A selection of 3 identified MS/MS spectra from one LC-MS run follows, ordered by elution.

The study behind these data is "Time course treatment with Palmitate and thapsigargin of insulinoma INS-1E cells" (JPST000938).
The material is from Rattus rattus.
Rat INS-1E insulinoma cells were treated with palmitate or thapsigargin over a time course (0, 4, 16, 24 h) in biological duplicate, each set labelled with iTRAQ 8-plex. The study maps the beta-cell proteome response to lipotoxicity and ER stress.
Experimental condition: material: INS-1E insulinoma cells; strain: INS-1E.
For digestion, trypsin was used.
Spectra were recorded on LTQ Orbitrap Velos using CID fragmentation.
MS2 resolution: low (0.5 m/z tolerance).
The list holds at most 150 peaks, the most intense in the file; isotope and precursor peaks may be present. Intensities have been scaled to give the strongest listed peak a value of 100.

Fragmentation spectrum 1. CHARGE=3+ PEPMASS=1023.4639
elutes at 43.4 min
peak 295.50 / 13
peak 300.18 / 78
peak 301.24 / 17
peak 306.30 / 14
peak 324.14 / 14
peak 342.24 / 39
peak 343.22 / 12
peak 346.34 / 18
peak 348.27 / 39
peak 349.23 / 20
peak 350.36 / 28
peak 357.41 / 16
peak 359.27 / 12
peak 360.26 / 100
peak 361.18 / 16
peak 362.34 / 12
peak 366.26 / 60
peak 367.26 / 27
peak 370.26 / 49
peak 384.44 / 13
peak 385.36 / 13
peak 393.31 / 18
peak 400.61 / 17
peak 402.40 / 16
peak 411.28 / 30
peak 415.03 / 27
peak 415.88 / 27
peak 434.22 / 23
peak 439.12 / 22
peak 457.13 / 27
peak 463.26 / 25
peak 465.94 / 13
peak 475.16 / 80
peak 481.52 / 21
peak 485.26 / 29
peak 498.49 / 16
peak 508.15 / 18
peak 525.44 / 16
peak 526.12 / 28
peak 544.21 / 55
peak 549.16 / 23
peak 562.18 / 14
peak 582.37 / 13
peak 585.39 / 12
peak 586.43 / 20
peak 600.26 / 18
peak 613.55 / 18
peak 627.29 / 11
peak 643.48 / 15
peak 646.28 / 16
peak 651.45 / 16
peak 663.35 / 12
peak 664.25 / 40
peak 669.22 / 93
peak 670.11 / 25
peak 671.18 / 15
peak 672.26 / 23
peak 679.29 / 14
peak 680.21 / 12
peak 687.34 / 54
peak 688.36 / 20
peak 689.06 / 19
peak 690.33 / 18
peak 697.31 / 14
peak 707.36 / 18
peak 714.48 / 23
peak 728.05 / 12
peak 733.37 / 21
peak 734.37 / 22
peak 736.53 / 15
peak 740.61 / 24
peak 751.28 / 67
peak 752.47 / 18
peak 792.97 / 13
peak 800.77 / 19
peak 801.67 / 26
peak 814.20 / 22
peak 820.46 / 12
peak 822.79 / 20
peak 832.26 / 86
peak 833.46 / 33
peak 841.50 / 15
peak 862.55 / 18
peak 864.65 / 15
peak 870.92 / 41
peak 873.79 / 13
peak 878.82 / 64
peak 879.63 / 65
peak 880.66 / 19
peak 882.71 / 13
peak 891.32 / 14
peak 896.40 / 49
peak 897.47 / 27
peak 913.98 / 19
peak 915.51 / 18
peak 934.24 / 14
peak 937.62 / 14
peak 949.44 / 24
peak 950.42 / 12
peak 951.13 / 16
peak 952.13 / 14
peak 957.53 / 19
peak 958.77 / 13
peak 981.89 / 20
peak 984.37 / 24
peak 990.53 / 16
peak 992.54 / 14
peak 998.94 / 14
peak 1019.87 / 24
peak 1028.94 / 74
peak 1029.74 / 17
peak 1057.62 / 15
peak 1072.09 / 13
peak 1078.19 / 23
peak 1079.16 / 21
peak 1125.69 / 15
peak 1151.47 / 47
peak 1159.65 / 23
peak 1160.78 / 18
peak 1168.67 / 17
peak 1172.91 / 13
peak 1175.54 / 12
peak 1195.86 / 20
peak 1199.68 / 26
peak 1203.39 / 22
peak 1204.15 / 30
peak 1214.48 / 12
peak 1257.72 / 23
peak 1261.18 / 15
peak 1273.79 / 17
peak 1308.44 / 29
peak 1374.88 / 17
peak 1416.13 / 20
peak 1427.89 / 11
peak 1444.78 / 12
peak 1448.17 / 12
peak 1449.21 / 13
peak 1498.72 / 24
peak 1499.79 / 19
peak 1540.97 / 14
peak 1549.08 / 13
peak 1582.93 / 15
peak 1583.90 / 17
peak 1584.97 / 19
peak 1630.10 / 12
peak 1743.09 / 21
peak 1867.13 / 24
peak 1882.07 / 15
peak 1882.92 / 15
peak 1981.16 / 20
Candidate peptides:
- [Acetyl]-M[Oxidation]EDDDSYVPSDLTAEERQELENIRR | secure, 99%
Precursor mass error: +0.7 ppm
Intensity explained: 16%
Peaks accounted for: 687.34 (y5), 1057.62 (y8), 822.79 (y13^2+), 878.82 (y14^2+), 1028.94 (y17^2+), 1078.19 (y18^2+), 1159.65 (y19^2+), 1203.39 (y20^2+), 434.22 (b3), 549.16 (b4), 664.25 (b5), 751.28 (b6), 646.28 (b5-H2O), 896.40 (b7-H2O), 688.36 (y5 M+1), 752.47 (b6 M+1), 897.47 (b7-H2O M+1)

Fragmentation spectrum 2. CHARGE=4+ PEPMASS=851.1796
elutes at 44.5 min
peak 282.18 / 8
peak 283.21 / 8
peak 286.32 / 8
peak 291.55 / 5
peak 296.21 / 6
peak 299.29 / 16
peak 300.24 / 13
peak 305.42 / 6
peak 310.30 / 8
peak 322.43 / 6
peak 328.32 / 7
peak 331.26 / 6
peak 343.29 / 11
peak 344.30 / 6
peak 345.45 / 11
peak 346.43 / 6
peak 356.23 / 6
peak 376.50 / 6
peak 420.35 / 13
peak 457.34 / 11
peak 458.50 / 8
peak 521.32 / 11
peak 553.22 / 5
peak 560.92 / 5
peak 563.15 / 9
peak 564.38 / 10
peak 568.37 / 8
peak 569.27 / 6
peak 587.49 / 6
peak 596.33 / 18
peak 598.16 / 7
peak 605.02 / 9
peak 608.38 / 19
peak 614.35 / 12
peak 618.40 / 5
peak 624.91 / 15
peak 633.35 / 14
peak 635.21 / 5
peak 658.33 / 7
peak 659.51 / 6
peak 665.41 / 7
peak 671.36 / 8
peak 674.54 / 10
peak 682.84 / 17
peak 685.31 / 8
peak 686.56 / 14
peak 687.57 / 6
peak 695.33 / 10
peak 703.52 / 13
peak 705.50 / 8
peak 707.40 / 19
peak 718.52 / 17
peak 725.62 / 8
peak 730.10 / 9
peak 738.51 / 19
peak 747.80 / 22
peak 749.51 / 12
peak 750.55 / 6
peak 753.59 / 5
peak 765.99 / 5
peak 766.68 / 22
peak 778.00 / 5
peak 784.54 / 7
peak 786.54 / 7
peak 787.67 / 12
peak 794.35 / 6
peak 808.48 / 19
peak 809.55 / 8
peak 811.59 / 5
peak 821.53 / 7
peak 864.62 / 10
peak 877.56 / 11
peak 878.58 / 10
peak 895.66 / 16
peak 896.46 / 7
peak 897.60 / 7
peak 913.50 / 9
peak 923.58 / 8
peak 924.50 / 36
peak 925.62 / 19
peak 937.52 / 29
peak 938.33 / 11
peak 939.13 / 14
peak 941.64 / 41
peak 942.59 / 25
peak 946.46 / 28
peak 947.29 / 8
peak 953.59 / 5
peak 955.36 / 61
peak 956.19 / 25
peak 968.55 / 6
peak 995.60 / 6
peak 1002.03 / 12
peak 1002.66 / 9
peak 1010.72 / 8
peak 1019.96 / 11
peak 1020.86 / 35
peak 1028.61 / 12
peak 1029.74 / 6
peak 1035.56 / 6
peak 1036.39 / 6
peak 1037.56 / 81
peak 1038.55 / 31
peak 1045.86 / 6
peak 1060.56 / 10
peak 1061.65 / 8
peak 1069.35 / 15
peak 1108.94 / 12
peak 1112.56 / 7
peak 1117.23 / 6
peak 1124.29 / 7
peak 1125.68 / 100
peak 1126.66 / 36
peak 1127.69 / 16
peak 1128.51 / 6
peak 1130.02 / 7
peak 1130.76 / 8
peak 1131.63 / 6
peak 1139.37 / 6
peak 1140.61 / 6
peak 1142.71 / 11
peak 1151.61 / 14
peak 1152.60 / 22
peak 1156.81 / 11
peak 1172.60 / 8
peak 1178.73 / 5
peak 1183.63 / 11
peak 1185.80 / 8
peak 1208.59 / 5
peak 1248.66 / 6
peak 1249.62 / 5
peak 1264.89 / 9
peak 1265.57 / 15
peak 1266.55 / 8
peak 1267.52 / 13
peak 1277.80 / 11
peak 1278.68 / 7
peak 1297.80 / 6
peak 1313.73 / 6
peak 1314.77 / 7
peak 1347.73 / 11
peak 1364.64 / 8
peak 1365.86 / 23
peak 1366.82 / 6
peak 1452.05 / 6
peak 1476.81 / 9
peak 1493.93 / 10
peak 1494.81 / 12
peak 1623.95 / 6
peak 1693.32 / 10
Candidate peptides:
- [iTRAQ8plex]-DTSSNDINGGVEPTPSNVSTPSPSADLLGLR | secure, 99%
Precursor mass error: -0.2 ppm
Intensity explained: 34%
Peaks accounted for: 686.56 (y6), 941.64 (y9), 1028.61 (y10), 1125.68 (y11), 1313.73 (y13), 955.36 (y19^2+), 1069.35 (y21^2+), 420.35 (b1), 521.32 (b2), 608.38 (b3), 695.33 (b4), 924.50 (b6), 1037.56 (b7), 1151.61 (b8), 1208.59 (b9), 1265.57 (b10), 1364.64 (b11), 995.60 (b17^2+), 923.58 (y9-H2O), 1248.66 (b10-NH3), 1347.73 (b11-NH3), 687.57 (y6 M+1), 925.62 (b6 M+1), 942.59 (y9 M+1), 1029.74 (y10 M+1), 1038.55 (b7 M+1), 1126.66 (y11 M+1), 1266.55 (b10 M+1)

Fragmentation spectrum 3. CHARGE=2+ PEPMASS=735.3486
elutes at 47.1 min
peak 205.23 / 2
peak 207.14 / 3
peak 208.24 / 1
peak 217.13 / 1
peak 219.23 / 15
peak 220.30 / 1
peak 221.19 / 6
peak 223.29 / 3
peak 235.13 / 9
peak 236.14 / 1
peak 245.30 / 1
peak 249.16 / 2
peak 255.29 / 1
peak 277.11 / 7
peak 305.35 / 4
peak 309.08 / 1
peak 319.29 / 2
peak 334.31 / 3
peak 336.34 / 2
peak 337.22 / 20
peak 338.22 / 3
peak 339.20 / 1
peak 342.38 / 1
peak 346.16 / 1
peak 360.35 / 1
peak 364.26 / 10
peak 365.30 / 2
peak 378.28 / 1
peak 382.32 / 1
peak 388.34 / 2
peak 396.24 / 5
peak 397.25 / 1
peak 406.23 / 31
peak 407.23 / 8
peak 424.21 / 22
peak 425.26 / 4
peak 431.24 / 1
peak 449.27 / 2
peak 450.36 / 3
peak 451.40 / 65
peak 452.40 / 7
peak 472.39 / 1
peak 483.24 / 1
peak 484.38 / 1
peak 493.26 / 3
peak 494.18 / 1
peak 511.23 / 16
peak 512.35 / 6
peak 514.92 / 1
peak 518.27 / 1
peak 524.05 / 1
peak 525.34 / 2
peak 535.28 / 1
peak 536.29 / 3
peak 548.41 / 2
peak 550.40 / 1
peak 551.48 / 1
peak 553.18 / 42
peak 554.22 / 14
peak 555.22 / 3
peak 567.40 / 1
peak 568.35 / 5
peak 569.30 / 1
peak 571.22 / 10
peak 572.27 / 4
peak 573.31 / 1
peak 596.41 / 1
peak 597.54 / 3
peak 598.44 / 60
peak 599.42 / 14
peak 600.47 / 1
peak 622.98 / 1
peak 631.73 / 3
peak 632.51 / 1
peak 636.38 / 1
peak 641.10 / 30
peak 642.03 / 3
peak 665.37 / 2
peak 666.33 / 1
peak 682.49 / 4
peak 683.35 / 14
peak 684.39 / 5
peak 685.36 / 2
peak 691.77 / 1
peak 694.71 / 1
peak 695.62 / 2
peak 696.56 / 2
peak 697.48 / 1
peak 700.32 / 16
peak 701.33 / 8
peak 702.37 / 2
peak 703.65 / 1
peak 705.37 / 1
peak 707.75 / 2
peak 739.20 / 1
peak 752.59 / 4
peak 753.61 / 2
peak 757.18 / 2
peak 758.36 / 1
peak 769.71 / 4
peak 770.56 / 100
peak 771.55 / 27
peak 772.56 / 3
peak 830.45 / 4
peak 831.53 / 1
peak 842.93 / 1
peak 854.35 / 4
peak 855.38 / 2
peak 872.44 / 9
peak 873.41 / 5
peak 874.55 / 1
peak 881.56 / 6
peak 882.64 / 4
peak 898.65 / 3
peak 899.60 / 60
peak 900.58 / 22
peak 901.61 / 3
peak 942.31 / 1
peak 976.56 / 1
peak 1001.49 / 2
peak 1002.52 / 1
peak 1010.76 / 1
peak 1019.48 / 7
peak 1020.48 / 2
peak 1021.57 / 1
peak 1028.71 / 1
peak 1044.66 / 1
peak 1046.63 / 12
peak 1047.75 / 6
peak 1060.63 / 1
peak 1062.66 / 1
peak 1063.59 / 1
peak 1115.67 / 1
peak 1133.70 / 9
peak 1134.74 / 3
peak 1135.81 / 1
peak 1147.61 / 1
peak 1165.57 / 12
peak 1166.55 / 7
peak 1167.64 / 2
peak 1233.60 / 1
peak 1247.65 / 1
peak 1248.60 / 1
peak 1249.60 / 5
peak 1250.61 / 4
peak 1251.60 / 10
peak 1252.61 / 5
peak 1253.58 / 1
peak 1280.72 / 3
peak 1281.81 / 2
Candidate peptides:
- [Acetyl]-M[Oxidation]FSFEGDFK[iTRAQ8plex] | secure, 99%
Precursor mass error: -1.7 ppm
Intensity explained: 65%
Peaks accounted for: 451.40 (y1), 598.44 (y2), 770.56 (y4), 899.60 (y5), 450.36 (y5^2+), 1046.63 (y6), 1133.70 (y7), 1280.72 (y8), 641.10 (y8^2+), 337.22 (b2), 424.21 (b3), 571.22 (b4), 700.32 (b5), 872.44 (b7), 1019.48 (b8), 752.59 (y4-H2O), 881.56 (y5-H2O), 406.23 (b3-H2O), 683.35 (b5-NH3), 854.35 (b7-H2O), 396.24 (a3), 407.23 (b3-H2O M+1), 425.26 (b3 M+1), 452.40 (y1 M+1), 572.27 (b4 M+1), 599.42 (y2 M+1), 684.39 (b5-NH3 M+1), 701.33 (b5 M+1), 753.61 (y4-H2O M+1), 771.55 (y4 M+1), 855.38 (b7-H2O M+1), 873.41 (b7 M+1), 882.64 (y5-H2O M+1), 900.58 (y5 M+1), 1020.48 (b8 M+1), 1047.75 (y6 M+1), 1134.74 (y7 M+1), 1281.81 (y8 M+1)